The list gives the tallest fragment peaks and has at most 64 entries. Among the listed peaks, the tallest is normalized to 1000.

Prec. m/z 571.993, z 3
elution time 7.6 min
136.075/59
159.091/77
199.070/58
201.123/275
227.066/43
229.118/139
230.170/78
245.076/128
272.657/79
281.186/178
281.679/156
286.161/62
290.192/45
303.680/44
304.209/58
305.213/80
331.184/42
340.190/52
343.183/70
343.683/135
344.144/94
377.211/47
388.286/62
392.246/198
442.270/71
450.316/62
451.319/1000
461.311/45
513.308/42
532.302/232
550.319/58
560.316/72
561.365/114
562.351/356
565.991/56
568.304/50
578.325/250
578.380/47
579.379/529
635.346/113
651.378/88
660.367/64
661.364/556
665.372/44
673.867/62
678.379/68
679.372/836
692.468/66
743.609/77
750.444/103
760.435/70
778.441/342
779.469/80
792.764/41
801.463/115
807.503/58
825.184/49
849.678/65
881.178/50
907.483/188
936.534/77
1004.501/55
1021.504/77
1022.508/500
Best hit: (+304.21)-SWTVEDLQK(+304.21)
Posterior probability: 99%
Mods: a TMTpro tag on the N-terminus and a TMTpro tag on K9 | Monoisotopic mass: 1712.9594 Da | Backbone bonds with an ion: 8 of 8 | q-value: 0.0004 | From protein: Serine/threonine-protein kinase 4 (STK4, Q13043) | Protein positions: 438-446 | Species: Homo sapiens | Stretches of unproven order: none
Matched peaks:
* 451.319 = y1
* 579.379 = y2
* 290.192 = y2++
* 692.468 = y3
* 936.534 = y5
* 392.246 = b1
* 578.325 = b2
* 679.372 = b3
* 778.441 = b4
* 907.483 = b5
* 1022.508 = b6
* 561.365 = y2-H2O
* 562.351 = y2-NH3
* 281.679 = y2-NH3++
* 560.316 = b2-H2O
* 661.364 = b3-H2O
* 760.435 = b4-H2O
* 1004.501 = b6-H2O
* 651.378 = a3
* 750.444 = a4
* 565.991 = prec-H2O+++
* 201.123 = internal TV
* 227.066 = internal ED-H2O
* 229.118 = internal VE
* 245.076 = internal ED
* 344.144 = internal VED
* 159.091 = immonium W
* 305.213 = cleaved tag

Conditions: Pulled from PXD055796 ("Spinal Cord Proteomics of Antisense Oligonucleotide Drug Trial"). Species: Homo sapiens. Experimental condition: run type: fraction series; material: spinal cord tissue; extract: high-pH reversed-phase peptide fraction; fraction: 86. The enzyme used for digestion was trypsin. The peptide ions were fragmented by HCD; the mass spectrometer was Orbitrap Astral.